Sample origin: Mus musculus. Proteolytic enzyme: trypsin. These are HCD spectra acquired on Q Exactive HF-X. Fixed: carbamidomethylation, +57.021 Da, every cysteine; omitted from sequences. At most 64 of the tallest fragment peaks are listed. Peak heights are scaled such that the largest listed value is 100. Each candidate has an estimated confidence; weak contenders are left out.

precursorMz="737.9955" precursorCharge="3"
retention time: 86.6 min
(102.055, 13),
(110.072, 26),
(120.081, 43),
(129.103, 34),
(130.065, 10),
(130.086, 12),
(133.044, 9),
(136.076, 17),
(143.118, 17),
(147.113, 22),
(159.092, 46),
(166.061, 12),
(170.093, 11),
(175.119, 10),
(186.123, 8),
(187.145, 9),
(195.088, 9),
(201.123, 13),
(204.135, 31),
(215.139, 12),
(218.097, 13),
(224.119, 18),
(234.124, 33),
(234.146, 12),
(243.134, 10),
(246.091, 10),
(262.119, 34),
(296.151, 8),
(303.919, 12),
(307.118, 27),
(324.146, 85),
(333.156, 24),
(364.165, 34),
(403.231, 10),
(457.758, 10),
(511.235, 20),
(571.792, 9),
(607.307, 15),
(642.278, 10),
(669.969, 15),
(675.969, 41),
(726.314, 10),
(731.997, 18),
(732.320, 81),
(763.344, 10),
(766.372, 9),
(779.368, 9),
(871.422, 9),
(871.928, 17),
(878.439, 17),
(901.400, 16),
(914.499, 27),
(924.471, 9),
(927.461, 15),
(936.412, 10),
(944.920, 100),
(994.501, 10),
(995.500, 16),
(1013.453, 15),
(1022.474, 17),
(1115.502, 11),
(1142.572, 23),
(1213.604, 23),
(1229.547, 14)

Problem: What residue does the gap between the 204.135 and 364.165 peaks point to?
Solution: The gap comes to 160.030. The residue that fits is cysteine (C) with carbamidomethylation, residue mass 160.031.

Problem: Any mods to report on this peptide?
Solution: None to report.

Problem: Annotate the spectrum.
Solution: 147.113 (y1 +K) | 204.135 (y2 +G) | 364.165 (y3 +C) | 511.235 (y4 +F) | 642.278 (y5 +M) | 901.400 (y14^2+) | 944.920 (y15^2+ +S) | 1013.453 (y16^2+ +H) | 675.969 (y16^3+) | 324.146 (b2 +WH) | 129.103 (y1-18) | 130.086 (y1-17) | 186.123 (y2-18) | 936.412 (y15-17^2+) | 296.151 (a2) | 731.997 (precursor-18^3+) | 732.320 (precursor-17^3+) | 102.055 (E immonium) | 110.072 (H immonium) | 120.081 (F immonium) | 133.044 (C(cam) immonium) | 159.092 (W immonium)

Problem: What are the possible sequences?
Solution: WHSGERPFICNWMFCGK
Probability: 0.99